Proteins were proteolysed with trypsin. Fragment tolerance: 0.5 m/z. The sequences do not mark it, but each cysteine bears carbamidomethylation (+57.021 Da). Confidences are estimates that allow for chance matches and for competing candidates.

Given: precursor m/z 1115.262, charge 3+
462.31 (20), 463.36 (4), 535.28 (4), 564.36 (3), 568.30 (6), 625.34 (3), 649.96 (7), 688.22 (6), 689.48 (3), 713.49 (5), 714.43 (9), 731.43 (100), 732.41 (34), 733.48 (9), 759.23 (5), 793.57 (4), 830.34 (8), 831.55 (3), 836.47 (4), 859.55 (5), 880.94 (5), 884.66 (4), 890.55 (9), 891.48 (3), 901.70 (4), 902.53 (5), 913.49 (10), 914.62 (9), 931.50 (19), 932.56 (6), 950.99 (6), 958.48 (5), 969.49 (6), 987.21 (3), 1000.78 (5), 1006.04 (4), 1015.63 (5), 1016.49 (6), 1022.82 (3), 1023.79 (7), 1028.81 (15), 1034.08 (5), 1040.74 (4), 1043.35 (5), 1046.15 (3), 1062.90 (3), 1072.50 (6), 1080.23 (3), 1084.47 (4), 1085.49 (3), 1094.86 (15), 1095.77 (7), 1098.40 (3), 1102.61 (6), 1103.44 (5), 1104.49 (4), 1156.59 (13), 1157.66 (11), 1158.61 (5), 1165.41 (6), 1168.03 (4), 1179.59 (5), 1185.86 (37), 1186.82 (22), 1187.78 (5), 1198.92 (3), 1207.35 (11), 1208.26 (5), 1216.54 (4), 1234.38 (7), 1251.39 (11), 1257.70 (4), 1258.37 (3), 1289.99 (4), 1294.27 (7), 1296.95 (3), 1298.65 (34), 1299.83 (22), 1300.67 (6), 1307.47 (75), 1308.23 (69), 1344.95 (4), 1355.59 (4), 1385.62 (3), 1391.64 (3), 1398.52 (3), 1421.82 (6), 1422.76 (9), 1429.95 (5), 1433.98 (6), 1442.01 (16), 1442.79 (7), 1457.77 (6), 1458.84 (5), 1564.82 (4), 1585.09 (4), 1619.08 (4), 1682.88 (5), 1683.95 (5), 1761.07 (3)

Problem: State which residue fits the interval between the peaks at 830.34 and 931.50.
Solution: gap=101.16; residue=threonine (T); residue mass=101.05

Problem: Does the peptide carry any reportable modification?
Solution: None.

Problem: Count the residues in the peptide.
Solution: A total of 36 residues.

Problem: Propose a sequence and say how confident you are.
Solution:
1. AATPPPPPTTPQPPAPVAASAQPVSGGGIPATPFAK	high, 99%

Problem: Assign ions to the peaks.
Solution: 462.31 (y4); 463.36 (y4 M+1); 535.28 (b6); 714.43 (y7-NH3); 731.43 (y7); 732.41 (y7 M+1); 830.34 (b9); 913.49 (y20 2+ or b10-H2O); 931.50 (b10); 932.56 (b10 M+1); 958.48 (y10); 1015.63 (y11); 1046.15 (y23 2+); 1094.86 (y24 2+); 1102.61 (y12); 1103.44 (y12 M+1); 1156.59 (b12); 1157.66 (b12 M+1); 1207.35 (y26 2+); 1257.70 (y27 2+); 1298.65 (y14); 1299.83 (y14 M+1); 1307.47 (b29 2+); 1421.82 (b15); 1442.01 (b32 2+)